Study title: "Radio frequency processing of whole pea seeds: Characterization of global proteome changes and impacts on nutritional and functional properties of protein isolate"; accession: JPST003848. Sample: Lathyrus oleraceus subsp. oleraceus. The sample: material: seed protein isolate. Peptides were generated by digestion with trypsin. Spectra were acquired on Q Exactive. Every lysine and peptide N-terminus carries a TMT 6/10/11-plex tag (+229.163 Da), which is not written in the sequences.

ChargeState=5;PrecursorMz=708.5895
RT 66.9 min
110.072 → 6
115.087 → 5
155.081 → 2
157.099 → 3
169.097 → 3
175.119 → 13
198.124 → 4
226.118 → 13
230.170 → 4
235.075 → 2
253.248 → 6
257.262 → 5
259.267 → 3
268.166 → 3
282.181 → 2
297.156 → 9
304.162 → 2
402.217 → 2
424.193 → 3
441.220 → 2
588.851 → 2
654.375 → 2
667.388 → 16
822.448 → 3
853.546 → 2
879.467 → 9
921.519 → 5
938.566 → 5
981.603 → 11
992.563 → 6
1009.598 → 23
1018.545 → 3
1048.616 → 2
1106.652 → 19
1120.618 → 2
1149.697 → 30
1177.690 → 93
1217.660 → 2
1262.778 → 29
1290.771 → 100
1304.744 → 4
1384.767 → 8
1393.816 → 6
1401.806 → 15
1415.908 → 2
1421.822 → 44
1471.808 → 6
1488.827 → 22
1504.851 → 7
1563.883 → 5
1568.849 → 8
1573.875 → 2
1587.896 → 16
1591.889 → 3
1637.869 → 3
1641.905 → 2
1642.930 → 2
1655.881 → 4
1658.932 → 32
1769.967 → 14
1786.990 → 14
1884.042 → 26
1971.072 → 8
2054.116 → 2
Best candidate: GDRLPLGAPALMM[+15.9949]SPQAVSPGLVRPDLLHER
Probability correct: 50%
Other candidates: GDRLPLGAPALM[+15.9949]MSPQAVSPGLVRPDLLHER, probability 45%
Protein match: Oil body-associated protein 2A (KIW84_015179, A0A9D5BQ22)
Residues: 162-192
Taxon: Pisum sativum
Marked peaks (best match): 110.072 imm(H), 155.081 internal PG, 169.097 internal AP, 175.119 y(1), 198.124 internal PQ-CO, 226.118 internal PQ, 230.170 whole tag, 235.075 internal M[+15.9949]S, 268.166 internal PLG, 282.181 internal PAL, 297.156 internal PQA, 304.162 y(2), 402.217 b(2), 424.193 y(3)-NH3, 441.220 y(3), 654.375 b(4)-NH3, 667.388 y(5), 879.467 y(7), 938.566 b(7), 981.603 a(8), 1009.598 b(8), 1018.545 y(8)-NH3, 1106.652 b(9), 1149.697 a(10), 1177.690 b(10), 1262.778 a(11), 1290.771 b(11), 1304.744 y(11), 1384.767 y(12)-NH3, 1393.816 a(12), 1401.806 y(12), 1421.822 b(12), 1471.808 y(13)-NH3, 1488.827 y(13), 1504.851 b(13)-CH4SO, 1568.849 b(13), 1587.896 y(14), 1591.889 b(14)-CH4SO, 1637.869 b(14)-H2O, 1641.905 y(15)-NH3, 1655.881 b(14), 1658.932 y(15), 1769.967 y(16)-NH3, 1786.990 y(16), 1884.042 y(17), 1971.072 y(18), 2054.116 y(19)-CH4SO